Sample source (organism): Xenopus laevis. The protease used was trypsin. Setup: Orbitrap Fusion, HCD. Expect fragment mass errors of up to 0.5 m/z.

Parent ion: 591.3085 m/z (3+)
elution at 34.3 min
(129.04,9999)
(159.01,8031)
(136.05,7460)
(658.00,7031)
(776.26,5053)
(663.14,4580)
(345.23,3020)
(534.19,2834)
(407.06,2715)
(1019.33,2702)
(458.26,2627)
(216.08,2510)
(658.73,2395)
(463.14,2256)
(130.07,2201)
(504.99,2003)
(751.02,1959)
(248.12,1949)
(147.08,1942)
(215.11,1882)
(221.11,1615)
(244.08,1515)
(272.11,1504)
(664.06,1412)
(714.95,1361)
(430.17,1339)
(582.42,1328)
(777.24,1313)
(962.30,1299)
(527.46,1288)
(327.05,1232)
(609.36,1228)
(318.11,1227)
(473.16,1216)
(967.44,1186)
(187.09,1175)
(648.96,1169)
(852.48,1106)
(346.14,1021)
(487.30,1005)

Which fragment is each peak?
y1 +K at 147.08, y2 +T at 248.12, y7 at 852.48, y8 +D at 967.44, y10²⁺ +SY at 609.36, y11²⁺ +P at 658.00, b2 +SK at 216.08, b3 +E at 345.23, b4 +I at 458.26, y1-H2O at 129.04, y4-H2O at 487.30, y11-H2O²⁺ at 648.96, b3-H2O at 327.05, imm Y at 136.05

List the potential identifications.
SKEIPSYDTFVKETK (near certain, 99%)

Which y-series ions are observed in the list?
y1, y2, y7, y8, y10 and y11.

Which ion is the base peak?
mz=129.04; ion=y1-H2O; description=the last residue (K), charge 1+ after loss of water

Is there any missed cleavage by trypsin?
Total missed: 2 (after K2 and K12).